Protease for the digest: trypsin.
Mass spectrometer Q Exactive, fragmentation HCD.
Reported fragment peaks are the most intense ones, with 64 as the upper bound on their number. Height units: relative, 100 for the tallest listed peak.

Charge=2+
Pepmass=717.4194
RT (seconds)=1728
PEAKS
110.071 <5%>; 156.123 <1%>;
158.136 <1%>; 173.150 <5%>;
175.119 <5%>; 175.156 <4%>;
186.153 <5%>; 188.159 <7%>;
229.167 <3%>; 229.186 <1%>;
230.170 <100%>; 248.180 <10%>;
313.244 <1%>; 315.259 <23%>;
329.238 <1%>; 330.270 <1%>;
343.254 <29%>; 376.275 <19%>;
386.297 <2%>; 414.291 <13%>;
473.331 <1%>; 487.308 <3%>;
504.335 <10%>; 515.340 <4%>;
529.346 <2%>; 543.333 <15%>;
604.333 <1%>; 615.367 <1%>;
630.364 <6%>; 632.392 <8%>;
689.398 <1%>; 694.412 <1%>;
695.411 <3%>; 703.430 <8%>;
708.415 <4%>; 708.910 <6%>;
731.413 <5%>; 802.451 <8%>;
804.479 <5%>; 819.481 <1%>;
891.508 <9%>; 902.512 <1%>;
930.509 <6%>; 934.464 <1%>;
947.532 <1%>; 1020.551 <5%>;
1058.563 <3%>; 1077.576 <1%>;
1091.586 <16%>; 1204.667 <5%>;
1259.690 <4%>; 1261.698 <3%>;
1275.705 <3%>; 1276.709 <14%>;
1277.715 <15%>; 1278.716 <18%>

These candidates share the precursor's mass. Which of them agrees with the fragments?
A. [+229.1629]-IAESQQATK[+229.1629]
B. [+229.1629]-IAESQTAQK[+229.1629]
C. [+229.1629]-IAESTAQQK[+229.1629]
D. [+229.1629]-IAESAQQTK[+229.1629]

Answer: C
b and y ions that find a matching peak: 10 for A, 12 for B, 16 for C and 10 for D.

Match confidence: confident
Peak labels: 376.275: y_1; 504.335: y_2; 632.392: y_3; 703.430: y_4; 804.479: y_5; 891.508: y_6; 1020.551: y_7; 1091.586: y_8; 343.254: b_1; 414.291: b_2; 543.333: b_3; 630.364: b_4; 731.413: b_5; 802.451: b_6; 930.509: b_7; 1058.563: b_8; 487.308: y_2-NH3; 615.367: y_3-NH3; 315.259: a_1; 386.297: a_2; 515.340: a_3; 902.512: a_7; 708.415: prec-H2O++; 708.910: prec-NH3++; 230.170: intact tag